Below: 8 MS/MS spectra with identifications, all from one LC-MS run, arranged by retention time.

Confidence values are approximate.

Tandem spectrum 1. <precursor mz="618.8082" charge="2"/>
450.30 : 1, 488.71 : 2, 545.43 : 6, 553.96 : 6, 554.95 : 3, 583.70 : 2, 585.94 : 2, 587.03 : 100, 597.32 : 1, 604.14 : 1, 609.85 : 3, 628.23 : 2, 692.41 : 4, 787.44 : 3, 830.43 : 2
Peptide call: [TMT6plex]-AEDIEQM[Oxidation]R (90%)
Species: Homo sapiens
Peak annotations:
450.30: y3+
545.43: b3+
609.85: precursor-H2O++
692.41: y5+
787.44: b5+

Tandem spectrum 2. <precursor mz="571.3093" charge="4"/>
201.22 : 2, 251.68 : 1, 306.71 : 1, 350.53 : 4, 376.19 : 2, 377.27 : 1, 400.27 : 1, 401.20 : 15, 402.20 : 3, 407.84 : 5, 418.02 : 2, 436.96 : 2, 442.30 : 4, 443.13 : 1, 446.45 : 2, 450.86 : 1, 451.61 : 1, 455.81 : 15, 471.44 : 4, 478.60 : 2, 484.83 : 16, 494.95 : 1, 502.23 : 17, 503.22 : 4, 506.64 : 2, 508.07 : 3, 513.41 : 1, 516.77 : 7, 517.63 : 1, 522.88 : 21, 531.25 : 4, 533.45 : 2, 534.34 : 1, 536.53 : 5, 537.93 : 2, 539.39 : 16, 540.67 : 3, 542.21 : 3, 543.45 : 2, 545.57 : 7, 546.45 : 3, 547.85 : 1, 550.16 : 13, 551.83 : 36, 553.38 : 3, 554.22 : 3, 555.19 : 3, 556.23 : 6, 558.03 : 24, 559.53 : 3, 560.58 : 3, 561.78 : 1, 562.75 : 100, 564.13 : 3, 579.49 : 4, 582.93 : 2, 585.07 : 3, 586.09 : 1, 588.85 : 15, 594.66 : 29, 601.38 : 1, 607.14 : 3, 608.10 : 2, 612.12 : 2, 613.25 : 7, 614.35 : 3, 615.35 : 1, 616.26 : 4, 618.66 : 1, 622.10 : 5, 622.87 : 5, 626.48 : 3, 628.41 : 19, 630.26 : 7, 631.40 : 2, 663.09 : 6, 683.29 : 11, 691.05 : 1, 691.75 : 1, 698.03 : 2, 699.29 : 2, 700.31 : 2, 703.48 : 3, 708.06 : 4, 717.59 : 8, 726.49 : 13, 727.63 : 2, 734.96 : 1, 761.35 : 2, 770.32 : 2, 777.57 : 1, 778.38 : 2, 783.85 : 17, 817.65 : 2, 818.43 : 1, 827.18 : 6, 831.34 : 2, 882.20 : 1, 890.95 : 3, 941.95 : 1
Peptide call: [TMT6plex]-K[TMT6plex]REESYLSNSQTPER (99%)
Species: Homo sapiens
Peak annotations:
401.20: y3+
402.20: y3+ 13C
455.81: b7+++
484.83: b8+++
502.23: y4+
503.22: y4+ 13C
522.88: b9+++
551.83: b10+++
588.85: y10-H2O++ or b11-NH3+++
594.66: b11+++
628.41: b12+++
630.26: y5+
631.40: y5+ 13C
683.29: b7++
717.59: b8-H2O++ or y6+
726.49: b8++ or b2-NH3+
783.85: b9++
827.18: b10++
890.95: b11++

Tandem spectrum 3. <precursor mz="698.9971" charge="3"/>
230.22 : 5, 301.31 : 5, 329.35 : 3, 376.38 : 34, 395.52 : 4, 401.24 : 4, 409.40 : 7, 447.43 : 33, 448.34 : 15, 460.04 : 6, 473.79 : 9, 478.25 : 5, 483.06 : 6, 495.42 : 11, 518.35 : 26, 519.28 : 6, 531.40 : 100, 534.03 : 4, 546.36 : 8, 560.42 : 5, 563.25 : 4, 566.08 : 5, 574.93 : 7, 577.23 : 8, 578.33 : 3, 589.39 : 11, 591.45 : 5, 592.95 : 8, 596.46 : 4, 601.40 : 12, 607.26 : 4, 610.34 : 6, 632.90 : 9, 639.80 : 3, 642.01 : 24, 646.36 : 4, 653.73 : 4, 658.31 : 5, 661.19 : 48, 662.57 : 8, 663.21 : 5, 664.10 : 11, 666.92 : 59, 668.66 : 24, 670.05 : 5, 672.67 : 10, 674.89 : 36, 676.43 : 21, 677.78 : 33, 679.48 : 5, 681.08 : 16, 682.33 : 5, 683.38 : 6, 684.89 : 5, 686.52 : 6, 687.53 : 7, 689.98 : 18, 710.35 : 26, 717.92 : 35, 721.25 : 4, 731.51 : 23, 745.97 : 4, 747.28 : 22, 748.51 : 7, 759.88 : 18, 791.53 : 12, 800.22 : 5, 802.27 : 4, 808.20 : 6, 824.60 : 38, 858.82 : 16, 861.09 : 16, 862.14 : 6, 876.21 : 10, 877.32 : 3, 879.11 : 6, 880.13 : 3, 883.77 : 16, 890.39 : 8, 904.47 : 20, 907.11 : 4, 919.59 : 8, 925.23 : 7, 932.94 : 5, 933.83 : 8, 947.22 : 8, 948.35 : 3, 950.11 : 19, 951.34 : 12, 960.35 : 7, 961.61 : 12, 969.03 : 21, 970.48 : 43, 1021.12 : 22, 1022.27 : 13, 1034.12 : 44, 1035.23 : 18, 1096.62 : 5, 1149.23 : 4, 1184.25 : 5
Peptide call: [TMT6plex]-VGC[Carbamidomethyl]DREDSAEAVEC[Carbamidomethyl]LR (99%)
Species: Homo sapiens
Peak annotations:
473.79: b6++
531.40: b7++
546.36: b3+
577.23: y4+
578.33: y4+ 13C
601.40: b9-H2O++
610.34: b9++
639.80: y11++
658.31: y5-H2O+
661.19: b4+
674.89: b10++
676.43: y5+
710.35: b11++
717.92: y12++
747.28: y6+
759.88: b12++
824.60: b13++
876.21: y7+
877.32: y7+ 13C
883.77: y15++
904.47: b14++
947.22: y8+
948.35: y8+ 13C
1034.12: y9+
1035.23: y9+ 13C

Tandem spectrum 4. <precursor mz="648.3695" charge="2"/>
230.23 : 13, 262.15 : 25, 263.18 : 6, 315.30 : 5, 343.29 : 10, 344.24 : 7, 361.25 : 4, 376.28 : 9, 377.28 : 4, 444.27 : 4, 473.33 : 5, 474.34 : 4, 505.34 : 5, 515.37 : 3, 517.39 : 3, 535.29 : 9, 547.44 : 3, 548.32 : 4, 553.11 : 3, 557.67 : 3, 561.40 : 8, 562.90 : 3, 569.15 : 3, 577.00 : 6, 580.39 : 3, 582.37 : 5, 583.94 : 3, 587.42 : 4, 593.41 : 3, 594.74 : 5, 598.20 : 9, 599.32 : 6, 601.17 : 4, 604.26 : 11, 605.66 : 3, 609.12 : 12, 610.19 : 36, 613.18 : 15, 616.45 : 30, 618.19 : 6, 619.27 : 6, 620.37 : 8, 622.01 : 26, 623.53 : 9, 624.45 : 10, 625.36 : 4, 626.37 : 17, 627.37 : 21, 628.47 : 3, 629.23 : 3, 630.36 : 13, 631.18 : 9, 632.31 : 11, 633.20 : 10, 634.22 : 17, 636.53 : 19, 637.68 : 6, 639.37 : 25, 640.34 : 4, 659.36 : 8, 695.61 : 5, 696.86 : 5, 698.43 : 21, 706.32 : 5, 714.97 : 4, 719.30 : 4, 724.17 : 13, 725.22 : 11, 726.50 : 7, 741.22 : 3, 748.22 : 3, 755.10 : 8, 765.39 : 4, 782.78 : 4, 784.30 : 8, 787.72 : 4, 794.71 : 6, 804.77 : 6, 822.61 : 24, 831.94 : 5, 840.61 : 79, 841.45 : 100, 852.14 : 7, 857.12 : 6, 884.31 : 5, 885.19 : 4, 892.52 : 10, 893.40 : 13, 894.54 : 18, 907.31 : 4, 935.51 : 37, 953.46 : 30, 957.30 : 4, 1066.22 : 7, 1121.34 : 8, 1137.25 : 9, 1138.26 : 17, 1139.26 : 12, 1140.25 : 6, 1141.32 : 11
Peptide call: [TMT6plex]-LTSQYIWR (90%)
Species: Homo sapiens
Peak annotations:
315.30: a1+
343.29: b1+
361.25: y2+
444.27: b2+
620.37: y4-NH3+
639.37: precursor-H2O++
659.36: b4+
765.39: y5+
822.61: b5+
935.51: b6+
953.46: y7+

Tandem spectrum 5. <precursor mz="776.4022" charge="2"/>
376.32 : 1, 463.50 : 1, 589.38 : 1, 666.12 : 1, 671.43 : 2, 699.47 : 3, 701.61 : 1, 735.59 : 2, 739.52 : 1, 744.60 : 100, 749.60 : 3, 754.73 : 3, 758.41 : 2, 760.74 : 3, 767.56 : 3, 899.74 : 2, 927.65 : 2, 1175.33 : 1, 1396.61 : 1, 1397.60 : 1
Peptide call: [TMT6plex]-M[Oxidation]FEC[Carbamidomethyl]YLSK[TMT6plex] (90%)
Species: Homo sapiens
Peak annotations:
376.32: y1+
767.56: precursor-H2O++
899.74: y5+

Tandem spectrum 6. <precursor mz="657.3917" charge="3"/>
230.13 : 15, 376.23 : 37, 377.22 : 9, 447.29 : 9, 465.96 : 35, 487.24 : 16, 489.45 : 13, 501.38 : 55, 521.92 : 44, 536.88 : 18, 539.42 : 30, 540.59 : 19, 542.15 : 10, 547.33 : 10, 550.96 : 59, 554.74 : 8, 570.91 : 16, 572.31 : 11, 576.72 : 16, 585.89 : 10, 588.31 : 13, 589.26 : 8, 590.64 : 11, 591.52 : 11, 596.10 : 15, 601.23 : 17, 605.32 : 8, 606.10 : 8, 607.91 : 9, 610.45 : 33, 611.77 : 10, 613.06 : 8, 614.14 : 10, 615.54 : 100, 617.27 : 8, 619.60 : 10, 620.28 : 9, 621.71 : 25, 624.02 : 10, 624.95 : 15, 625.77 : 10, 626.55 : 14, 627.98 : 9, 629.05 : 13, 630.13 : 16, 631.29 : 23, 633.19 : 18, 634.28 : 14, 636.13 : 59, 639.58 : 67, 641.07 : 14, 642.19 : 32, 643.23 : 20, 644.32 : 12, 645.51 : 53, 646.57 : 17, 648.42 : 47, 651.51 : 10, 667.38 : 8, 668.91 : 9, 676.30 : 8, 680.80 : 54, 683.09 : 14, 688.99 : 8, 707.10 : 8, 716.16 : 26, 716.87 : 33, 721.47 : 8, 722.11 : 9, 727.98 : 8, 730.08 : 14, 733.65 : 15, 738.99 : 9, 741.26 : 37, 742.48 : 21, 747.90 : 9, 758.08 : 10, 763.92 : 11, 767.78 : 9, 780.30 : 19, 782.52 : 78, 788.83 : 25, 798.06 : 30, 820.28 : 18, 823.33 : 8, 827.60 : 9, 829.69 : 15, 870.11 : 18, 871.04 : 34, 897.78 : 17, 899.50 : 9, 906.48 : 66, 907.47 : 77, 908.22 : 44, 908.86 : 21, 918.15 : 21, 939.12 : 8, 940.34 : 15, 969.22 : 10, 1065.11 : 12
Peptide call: [TMT6plex]-TLK[TMT6plex]EAVEMAYK[TMT6plex] (99%)
Species: Homo sapiens
Peak annotations:
376.23: y1+
377.22: y1+ 13C
465.96: b4++
501.38: b5++
539.42: y2+
550.96: b6++
610.45: y3+
615.54: b7++
680.80: b8++
716.87: b9++
741.26: y4+
763.92: y9++
798.06: b10++

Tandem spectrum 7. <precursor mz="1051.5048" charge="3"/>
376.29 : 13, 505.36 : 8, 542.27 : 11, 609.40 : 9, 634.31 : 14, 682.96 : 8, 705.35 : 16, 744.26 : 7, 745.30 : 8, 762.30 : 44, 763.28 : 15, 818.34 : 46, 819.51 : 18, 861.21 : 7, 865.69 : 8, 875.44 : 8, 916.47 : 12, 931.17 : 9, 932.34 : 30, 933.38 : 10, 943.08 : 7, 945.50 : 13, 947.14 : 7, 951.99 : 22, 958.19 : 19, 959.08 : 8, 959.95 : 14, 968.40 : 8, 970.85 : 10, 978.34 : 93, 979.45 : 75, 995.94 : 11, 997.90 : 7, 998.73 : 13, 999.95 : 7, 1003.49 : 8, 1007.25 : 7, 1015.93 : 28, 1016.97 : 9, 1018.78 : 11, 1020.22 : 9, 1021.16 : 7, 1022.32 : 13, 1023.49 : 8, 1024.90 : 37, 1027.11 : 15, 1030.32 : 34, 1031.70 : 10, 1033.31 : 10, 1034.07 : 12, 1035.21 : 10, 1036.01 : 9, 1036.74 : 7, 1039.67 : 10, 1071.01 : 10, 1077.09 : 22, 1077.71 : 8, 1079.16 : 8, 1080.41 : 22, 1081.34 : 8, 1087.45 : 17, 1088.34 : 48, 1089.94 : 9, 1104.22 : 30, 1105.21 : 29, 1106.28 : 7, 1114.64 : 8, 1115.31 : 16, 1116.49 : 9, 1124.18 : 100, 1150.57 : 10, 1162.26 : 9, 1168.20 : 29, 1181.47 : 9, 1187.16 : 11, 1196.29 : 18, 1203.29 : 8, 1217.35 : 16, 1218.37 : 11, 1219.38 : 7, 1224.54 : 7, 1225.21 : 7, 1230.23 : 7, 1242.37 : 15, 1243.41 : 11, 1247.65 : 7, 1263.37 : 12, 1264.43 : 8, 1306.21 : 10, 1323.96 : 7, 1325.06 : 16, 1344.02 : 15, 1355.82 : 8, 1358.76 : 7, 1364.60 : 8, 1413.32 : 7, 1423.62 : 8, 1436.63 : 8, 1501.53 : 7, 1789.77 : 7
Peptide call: [TMT6plex]-QALYLC[Carbamidomethyl]PSTC[Carbamidomethyl]SDYM[Oxidation]LGDGIQEEK[TMT6plex] (99%)
Species: Homo sapiens
Peak annotations:
542.27: b3+
609.40: y9++
634.31: y3+
705.35: b4+
744.26: y4-H2O+
745.30: y4-NH3+
762.30: y4+
763.28: y4+ 13C
818.34: b5+
819.51: b5+ 13C
865.69: y13++
875.44: y5+
932.34: y6+
933.38: y6+ 13C
945.50: y14++
968.40: b14++
978.34: b6+
995.94: y15++
1015.93: b15-H2O++
1024.90: b15++
1030.32: y7-NH3+ or y16-H2O++
1039.67: y16++
1088.34: y17++
1168.20: y18++
1217.35: y9+
1218.37: y9+ 13C
1224.54: y19++
1263.37: b9+
1264.43: b9+ 13C
1306.21: y20++
1364.60: y10+
1423.62: b10+

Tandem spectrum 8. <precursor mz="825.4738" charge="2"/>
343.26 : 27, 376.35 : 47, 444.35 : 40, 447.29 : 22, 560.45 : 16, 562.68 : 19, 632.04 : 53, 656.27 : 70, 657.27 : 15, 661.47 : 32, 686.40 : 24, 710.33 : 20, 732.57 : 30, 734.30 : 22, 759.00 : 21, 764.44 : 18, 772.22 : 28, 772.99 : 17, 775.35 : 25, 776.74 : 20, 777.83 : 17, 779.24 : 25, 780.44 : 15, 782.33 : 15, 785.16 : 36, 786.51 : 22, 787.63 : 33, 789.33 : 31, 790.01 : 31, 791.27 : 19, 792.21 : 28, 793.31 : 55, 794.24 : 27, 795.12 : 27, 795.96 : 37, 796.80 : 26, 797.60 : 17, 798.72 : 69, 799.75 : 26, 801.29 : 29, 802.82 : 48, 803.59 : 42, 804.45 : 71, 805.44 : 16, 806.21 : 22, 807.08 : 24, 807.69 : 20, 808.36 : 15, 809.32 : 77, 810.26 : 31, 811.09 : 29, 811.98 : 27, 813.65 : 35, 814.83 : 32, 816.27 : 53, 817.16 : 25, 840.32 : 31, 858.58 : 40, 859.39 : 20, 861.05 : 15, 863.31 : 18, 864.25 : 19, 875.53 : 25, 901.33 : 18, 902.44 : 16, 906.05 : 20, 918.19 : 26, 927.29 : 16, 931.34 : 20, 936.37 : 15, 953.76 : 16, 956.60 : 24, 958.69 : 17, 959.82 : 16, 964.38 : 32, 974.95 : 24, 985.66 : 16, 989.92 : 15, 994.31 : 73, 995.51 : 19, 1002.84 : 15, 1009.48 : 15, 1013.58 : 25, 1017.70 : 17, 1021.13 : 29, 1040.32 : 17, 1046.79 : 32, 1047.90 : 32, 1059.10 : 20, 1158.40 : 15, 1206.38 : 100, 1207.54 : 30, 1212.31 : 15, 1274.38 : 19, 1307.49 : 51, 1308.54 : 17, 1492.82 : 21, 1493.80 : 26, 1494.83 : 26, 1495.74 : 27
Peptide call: [TMT6plex]-ITPDMMATLAK[TMT6plex] (99%)
Species: Homo sapiens
Peak annotations:
343.26: b1+
376.35: y1+
444.35: b2+
447.29: y2+
560.45: y3+
656.27: b4+
657.27: b4+ 13C
661.47: y4+
732.57: y5+
816.27: precursor-H2O++
863.31: y6+
994.31: y7+
1206.38: y9+
1207.54: y9+ 13C
1307.49: y10+
1308.54: y10+ 13C

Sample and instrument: The sample under study is from Homo sapiens. The sample: run type: fraction series; material: hiPSC-derived pancreatic endocrine cells and adult pancreatic islets (mixed in TMT pool); extract: basic pH reversed-phase peptide fraction. Proteins were digested with trypsin. Mass spectrometer: Orbitrap Fusion. Fragmentation method: CID. Fragments were measured at unit resolution, so match them within 0.5 m/z.